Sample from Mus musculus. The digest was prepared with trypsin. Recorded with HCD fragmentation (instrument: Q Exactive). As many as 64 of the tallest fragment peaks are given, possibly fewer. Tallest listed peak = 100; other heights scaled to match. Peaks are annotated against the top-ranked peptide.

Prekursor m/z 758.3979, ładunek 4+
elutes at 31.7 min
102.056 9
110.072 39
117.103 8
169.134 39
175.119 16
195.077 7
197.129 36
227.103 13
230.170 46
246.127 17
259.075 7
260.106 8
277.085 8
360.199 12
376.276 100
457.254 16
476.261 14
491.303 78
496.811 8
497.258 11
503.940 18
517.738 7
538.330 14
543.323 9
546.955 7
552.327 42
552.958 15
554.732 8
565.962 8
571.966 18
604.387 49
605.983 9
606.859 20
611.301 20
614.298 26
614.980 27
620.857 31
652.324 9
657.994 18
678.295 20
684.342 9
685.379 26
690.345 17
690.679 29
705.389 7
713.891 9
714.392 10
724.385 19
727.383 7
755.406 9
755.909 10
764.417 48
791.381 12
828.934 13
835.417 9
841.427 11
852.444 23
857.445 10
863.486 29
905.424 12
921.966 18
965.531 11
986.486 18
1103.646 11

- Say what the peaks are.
  imm E 102.056
imm H 110.072
int. PV-CO 169.134
int. PV 197.129
int. EP 227.103
intact tag 230.170
int. VC(+57.02) 260.106
y1 376.276
b8+++ 457.254
b9+++ 476.261
y2 491.303
b6-H2O++ 543.323
b6++ 552.327
b11+++ 552.958
b12+++ 571.966
y3 604.387
b13+++ 614.980
b7++ 620.857
b14+++ 657.994
int. PVVC(+57.02)LD 684.342
b8++ 685.379
b15+++ 690.345
b15+++ M+1 690.679
b9++ 713.891
b9++ M+1 714.392
b10-H2O++ 755.406
b10-H2O++ M+1 755.909
y4 764.417
b11++ 828.934
b12++ 857.445
y5 863.486
b13++ 921.966
b14++ 986.486
b6 1103.646

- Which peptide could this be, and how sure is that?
  (+229.16)-K(+229.16)ETASQHEGTEGEEPVVC(+57.02)LDK(+229.16)
Assignment confidence: 99%